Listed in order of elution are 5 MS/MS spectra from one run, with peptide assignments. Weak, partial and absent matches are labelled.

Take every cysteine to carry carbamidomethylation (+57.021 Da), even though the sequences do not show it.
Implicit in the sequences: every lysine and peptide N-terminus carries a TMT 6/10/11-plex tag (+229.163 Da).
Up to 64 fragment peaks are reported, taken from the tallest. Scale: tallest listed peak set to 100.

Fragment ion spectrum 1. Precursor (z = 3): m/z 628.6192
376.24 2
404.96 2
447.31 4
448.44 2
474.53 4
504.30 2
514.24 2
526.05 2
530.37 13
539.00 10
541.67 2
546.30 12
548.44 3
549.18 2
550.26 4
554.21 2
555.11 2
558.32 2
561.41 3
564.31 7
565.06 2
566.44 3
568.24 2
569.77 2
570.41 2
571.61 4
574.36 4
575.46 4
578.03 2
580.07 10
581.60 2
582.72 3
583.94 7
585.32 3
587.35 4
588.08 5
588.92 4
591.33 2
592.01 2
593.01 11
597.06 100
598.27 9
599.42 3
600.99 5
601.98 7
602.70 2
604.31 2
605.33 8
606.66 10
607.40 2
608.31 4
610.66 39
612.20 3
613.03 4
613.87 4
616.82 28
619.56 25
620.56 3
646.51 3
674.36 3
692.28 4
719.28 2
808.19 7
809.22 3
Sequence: M(+15.99)CSPSPDATSGTGSQR (prob. 90%)
Mods: oxidation on M1; Mass error: +0.3 ppm; Cleavages seen: 5 of 15; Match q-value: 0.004; Observed mass: 1882.836 Da; Order not fixed by the main ion series: M1-S5, P6-A8, G11-T12, G13-R16
Interpreted peaks:
376.24 2 ?
404.96 2 ?
447.31 4 y4
448.44 2 ?
474.53 4 ?
504.30 2 ?
514.24 2 ?
526.05 2 ?
530.37 13 ?
539.00 10 y11 2+
541.67 2 ?
546.30 12 b8 2+
548.44 3 ?
549.18 2 ?
550.26 4 ?
554.21 2 ?
555.11 2 ?
558.32 2 ?
561.41 3 ?
564.31 7 ?
565.06 2 ?
566.44 3 ?
568.24 2 ?
569.77 2 ?
570.41 2 ?
571.61 4 ?
574.36 4 ?
575.46 4 ?
578.03 2 ?
580.07 10 ?
581.60 2 ?
582.72 3 ?
583.94 7 ?
585.32 3 ?
587.35 4 ?
588.08 5 ?
588.92 4 ?
591.33 2 ?
592.01 2 ?
593.01 11 ?
597.06 100 b9 2+
598.27 9 ?
599.42 3 ?
600.99 5 ?
601.98 7 ?
602.70 2 ?
604.31 2 ?
605.33 8 y6
606.66 10 ?
607.40 2 ?
608.31 4 ?
610.66 39 ?
612.20 3 ?
613.03 4 ?
613.87 4 ?
616.82 28 ?
619.56 25 ?
620.56 3 ?
646.51 3 ?
674.36 3 ?
692.28 4 y7
719.28 2 ?
808.19 7 ?
809.22 3 ?

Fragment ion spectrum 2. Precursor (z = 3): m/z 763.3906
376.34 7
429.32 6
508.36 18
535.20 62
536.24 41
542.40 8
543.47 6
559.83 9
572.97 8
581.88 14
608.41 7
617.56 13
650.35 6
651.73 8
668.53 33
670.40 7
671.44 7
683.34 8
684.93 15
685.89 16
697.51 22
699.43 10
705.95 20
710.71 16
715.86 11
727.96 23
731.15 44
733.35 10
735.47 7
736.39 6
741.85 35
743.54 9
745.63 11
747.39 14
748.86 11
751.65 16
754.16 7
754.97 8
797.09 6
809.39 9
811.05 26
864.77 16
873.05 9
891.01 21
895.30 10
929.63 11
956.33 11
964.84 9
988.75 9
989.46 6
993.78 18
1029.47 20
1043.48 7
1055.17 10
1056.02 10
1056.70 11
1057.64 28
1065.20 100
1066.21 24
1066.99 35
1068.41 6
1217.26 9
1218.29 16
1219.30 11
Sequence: VREVFGSGTACQVCPVHR (prob. 90%)
Mods: only the fixed ones; Mass error: -0.7 ppm; Cleavages seen: 6 of 17; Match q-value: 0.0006; Observed mass: 2287.150 Da; Order not fixed by the main ion series: V1-T9, Q12-V13, P15-H17
Interpreted peaks:
376.34 7 y9 3+
429.32 6 ?
508.36 18 y4
535.20 62 ?
536.24 41 ?
542.40 8 ?
543.47 6 ?
559.83 9 ?
572.97 8 b9-H2O 2+
581.88 14 b9 2+
608.41 7 b10-H2O 2+
617.56 13 b10 2+
650.35 6 y5-H2O
651.73 8 ?
668.53 33 y5
670.40 7 ?
671.44 7 ?
683.34 8 ?
684.93 15 ?
685.89 16 ?
697.51 22 b11 2+
699.43 10 ?
705.95 20 ?
710.71 16 ?
715.86 11 ?
727.96 23 ?
731.15 44 ?
733.35 10 ?
735.47 7 ?
736.39 6 ?
741.85 35 ?
743.54 9 ?
745.63 11 ?
747.39 14 ?
748.86 11 ?
751.65 16 ?
754.16 7 ?
754.97 8 ?
797.09 6 ?
809.39 9 ?
811.05 26 b13 2+
864.77 16 ?
873.05 9 ?
891.01 21 b14 2+
895.30 10 y7
929.63 11 ?
956.33 11 ?
964.84 9 ?
988.75 9 ?
989.46 6 ?
993.78 18 ?
1029.47 20 ?
1043.48 7 b8-H2O
1055.17 10 ?
1056.02 10 ?
1056.70 11 ?
1057.64 28 b17 2+
1065.20 100 ?
1066.21 24 ?
1066.99 35 ?
1068.41 6 ?
1217.26 9 ?
1218.29 16 ?
1219.30 11 ?

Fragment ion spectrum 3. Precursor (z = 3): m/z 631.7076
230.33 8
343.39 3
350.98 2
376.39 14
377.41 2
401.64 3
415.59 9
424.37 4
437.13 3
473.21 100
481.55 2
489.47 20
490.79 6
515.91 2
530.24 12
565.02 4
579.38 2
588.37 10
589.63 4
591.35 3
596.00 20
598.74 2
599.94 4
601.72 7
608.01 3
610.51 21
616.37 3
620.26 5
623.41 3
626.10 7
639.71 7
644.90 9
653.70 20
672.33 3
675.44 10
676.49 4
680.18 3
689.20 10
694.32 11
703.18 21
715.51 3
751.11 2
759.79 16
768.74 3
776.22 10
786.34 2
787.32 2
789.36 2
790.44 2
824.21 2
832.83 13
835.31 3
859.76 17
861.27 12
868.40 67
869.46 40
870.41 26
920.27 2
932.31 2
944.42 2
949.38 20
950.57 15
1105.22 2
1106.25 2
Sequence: LKEDNCSVLK (prob. 99%)
Mods: only the fixed ones; Mass error: +0.0 ppm; Cleavages seen: 9 of 9; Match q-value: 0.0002; Observed mass: 1892.101 Da; Order not fixed by the main ion series: none
Interpreted peaks:
230.33 8 ?
343.39 3 b1
350.98 2 b2 2+
376.39 14 y1
377.41 2 y1 isotope
401.64 3 ?
415.59 9 b3 2+
424.37 4 ?
437.13 3 ?
473.21 100 b4 2+
481.55 2 ?
489.47 20 y2
490.79 6 ?
515.91 2 ?
530.24 12 b5 2+
565.02 4 ?
579.38 2 ?
588.37 10 y3
589.63 4 ?
591.35 3 ?
596.00 20 ?
598.74 2 ?
599.94 4 ?
601.72 7 ?
608.01 3 ?
610.51 21 ?
616.37 3 ?
620.26 5 ?
623.41 3 ?
626.10 7 ?
639.71 7 ?
644.90 9 ?
653.70 20 b7 2+
672.33 3 ?
675.44 10 y4
676.49 4 y4 isotope
680.18 3 ?
689.20 10 ?
694.32 11 b8-NH3 2+ or b8-H2O 2+
703.18 21 b8 2+
715.51 3 ?
751.11 2 ?
759.79 16 b9 2+
768.74 3 ?
776.22 10 y9 2+
786.34 2 ?
787.32 2 ?
789.36 2 ?
790.44 2 ?
824.21 2 ?
832.83 13 ?
835.31 3 y5
859.76 17 ?
861.27 12 ?
868.40 67 ?
869.46 40 ?
870.41 26 ?
920.27 2 ?
932.31 2 ?
944.42 2 b4
949.38 20 y6
950.57 15 y6 isotope
1105.22 2 ?
1106.25 2 ?

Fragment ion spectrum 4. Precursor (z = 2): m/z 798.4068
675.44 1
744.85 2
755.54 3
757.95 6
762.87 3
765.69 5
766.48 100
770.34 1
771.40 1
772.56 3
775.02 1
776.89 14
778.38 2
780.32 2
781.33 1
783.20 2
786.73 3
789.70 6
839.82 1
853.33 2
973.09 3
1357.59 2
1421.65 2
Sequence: ANFLQNM(+15.99)IEDR (prob. 60%) / anything else (prob. 40%)
Observed mass: 1594.799 Da
Interpreted peaks:
675.44 1 b4
744.85 2 ?
755.54 3 ?
757.95 6 ?
762.87 3 ?
765.69 5 ?
766.48 100 ?
770.34 1 ?
771.40 1 ?
772.56 3 ?
775.02 1 ?
776.89 14 ?
778.38 2 ?
780.32 2 ?
781.33 1 ?
783.20 2 ?
786.73 3 ?
789.70 6 ?
839.82 1 ?
853.33 2 ?
973.09 3 ?
1357.59 2 ?
1421.65 2 b10

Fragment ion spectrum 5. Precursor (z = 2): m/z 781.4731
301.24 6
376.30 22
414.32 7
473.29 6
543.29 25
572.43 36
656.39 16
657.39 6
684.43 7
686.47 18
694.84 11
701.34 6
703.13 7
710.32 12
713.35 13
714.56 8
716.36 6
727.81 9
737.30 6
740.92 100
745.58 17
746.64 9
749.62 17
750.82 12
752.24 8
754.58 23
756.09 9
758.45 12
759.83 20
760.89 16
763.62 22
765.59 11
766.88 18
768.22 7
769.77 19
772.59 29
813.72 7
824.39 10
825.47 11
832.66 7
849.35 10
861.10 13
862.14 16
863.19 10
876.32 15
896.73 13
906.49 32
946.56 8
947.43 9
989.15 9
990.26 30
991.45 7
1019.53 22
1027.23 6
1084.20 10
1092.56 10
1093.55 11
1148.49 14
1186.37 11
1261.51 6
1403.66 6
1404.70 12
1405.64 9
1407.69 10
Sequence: AIELGYNPVK (prob. 99%)
Mods: only the fixed ones; Mass error: +2.3 ppm; Cleavages seen: 8 of 9; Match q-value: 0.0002; Observed mass: 1560.932 Da; Order not fixed by the main ion series: P8-V9
Interpreted peaks:
301.24 6 b1
376.30 22 y1
414.32 7 b2
473.29 6 ?
543.29 25 b3
572.43 36 y3
656.39 16 b4
657.39 6 b4 isotope
684.43 7 ?
686.47 18 y4
694.84 11 ?
701.34 6 ?
703.13 7 ?
710.32 12 ?
713.35 13 b5
714.56 8 ?
716.36 6 ?
727.81 9 ?
737.30 6 ?
740.92 100 ?
745.58 17 ?
746.64 9 ?
749.62 17 ?
750.82 12 ?
752.24 8 ?
754.58 23 ?
756.09 9 ?
758.45 12 ?
759.83 20 ?
760.89 16 ?
763.62 22 ?
765.59 11 ?
766.88 18 ?
768.22 7 ?
769.77 19 ?
772.59 29 precursor-H2O 2+
813.72 7 ?
824.39 10 ?
825.47 11 ?
832.66 7 ?
849.35 10 y5
861.10 13 ?
862.14 16 ?
863.19 10 ?
876.32 15 b6
896.73 13 ?
906.49 32 y6
946.56 8 ?
947.43 9 ?
989.15 9 ?
990.26 30 ?
991.45 7 ?
1019.53 22 y7
1027.23 6 ?
1084.20 10 ?
1092.56 10 ?
1093.55 11 ?
1148.49 14 y8
1186.37 11 ?
1261.51 6 y9
1403.66 6 ?
1404.70 12 ?
1405.64 9 ?
1407.69 10 ?

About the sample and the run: Sample: Homo sapiens. Recorded for this sample: run type: fraction series; material: hiPSC-derived pancreatic endocrine cells and adult pancreatic islets (mixed in TMT pool); extract: basic pH reversed-phase peptide fraction. Digested with trypsin. The mass spectrometer used was Orbitrap Fusion, with CID as the fragmentation method. Low-resolution MS/MS; allow 0.5 m/z on fragment masses.